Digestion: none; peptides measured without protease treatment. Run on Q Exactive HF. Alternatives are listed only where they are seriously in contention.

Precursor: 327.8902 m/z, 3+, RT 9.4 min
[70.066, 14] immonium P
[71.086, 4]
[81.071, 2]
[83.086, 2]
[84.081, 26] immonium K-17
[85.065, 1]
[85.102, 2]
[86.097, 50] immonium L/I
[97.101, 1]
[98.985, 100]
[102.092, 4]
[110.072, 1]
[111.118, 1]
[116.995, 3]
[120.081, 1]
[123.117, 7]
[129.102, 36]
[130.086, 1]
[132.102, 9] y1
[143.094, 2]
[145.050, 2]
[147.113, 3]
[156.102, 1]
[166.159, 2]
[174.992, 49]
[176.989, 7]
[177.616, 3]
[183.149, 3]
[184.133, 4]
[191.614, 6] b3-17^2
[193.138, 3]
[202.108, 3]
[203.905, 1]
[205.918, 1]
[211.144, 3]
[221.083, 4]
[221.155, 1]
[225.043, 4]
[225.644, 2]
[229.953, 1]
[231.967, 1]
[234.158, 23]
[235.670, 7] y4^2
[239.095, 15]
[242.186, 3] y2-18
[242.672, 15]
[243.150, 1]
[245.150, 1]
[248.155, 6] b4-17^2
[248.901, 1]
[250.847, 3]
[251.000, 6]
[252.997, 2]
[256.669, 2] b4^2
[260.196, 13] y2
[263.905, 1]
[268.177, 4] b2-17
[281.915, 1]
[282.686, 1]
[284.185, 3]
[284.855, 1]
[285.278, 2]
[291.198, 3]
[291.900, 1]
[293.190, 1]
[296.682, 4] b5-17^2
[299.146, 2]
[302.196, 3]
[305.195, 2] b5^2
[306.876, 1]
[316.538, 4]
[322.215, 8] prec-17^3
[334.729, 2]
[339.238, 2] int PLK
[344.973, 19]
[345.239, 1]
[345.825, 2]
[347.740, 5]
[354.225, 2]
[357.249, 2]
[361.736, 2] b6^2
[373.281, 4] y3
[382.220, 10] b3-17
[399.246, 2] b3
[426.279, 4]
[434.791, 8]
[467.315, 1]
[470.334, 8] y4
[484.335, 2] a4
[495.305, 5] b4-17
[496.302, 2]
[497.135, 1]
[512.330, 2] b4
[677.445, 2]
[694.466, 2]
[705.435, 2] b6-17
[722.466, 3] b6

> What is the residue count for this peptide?
8 residues.

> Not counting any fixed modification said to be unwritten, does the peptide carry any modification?
The answer is no.

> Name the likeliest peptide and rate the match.
1. KRNLPLKL, confident